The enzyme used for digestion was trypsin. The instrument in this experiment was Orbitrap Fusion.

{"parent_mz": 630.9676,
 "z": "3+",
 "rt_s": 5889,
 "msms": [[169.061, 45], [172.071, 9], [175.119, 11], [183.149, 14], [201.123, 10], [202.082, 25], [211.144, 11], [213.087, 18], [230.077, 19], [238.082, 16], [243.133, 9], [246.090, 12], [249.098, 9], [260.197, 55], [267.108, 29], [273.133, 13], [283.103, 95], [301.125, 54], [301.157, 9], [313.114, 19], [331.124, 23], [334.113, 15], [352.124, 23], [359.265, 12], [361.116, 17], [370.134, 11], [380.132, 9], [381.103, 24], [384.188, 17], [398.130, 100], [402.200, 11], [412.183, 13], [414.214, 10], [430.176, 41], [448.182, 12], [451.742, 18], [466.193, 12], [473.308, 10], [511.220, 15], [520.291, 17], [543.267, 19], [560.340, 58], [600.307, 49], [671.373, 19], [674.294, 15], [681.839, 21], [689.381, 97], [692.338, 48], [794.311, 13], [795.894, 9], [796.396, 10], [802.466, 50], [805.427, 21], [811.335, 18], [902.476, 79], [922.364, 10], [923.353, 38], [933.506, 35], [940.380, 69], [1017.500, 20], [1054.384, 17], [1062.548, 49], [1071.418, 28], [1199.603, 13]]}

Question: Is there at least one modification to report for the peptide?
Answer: No modifications to list.

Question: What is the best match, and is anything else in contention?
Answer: EGNDLYHEMIESNVIK
ID confidence: firm
Other possibilities: none

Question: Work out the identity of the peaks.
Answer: b4-H2O at 398.130 | y6 at 689.381 | b3-H2O at 283.103 | b8-H2O at 940.380 | y5 at 560.340 | y2 at 260.197 | y7 at 802.466 | y10 2+ at 600.307 | y9 at 1062.548 | b2-H2O at 169.061 | y8 at 933.506 | internal-HE at 267.108 | b9-H2O at 1071.418 | internal-SN at 202.082 | internal-ESN at 331.124 | y11 2+ at 681.839 | internal-ESN-H2O at 313.114 | internal-ND at 230.077 | y6-H2O at 671.373 | b7-H2O at 811.335 | y10 at 1199.603 | y3 at 359.265 | y4 at 473.308 | y13 2+ M+1 at 796.396 | internal-LYH at 414.214 | y13 2+ at 795.894 | internal-HE-H2O at 249.098 | internal-GN at 172.071 | internal-IE at 243.133
Further peaks fit a co-eluting peptide: MNDPIGDMLTR [z=2] - y1 at 175.119 | b2 at 246.090 | b3 at 361.116 | y4 at 520.291 | y6 at 692.338 | y7 at 805.427 | y8 at 902.476 | y9 at 1017.500